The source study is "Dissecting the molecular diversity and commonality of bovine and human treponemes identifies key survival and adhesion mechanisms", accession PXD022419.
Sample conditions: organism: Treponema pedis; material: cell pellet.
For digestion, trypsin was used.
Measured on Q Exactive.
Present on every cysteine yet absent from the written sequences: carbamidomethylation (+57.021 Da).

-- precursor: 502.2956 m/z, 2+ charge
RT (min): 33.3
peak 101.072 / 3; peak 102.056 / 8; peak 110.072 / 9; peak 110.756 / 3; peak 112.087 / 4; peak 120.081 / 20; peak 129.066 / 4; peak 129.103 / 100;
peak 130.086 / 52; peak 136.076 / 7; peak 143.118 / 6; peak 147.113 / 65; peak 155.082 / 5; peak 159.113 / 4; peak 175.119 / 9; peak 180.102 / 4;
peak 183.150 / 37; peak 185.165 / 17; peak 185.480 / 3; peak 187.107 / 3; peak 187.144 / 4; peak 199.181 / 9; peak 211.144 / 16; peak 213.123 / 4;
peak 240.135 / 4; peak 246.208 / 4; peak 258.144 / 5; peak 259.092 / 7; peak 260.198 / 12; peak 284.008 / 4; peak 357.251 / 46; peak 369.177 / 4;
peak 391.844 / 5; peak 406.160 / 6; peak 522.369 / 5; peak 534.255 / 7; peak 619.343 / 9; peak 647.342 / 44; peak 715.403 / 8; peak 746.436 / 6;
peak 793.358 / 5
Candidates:
1. KEEFIPIK 99%
Modified residues: none; Monoisotopic mass: 1002.5750 Da; Error: +1.7 ppm; Matched intensity: 78%; Backbone bonds with an ion: 5 of 7; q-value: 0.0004; Observed mass: 1002.577 Da
Labelled peaks:
102.056  imm E
120.081  imm F
129.103  y1-H2O
130.086  y1-NH3
147.113  y1
183.150  int. IP-CO
211.144  int. IP
240.135  b2-H2O
258.144  b2
259.092  int. EE
260.198  y2
357.251  y3
369.177  b3-H2O
406.160  int. EEF
534.255  b4
619.343  a5
647.342  b5
746.436  y6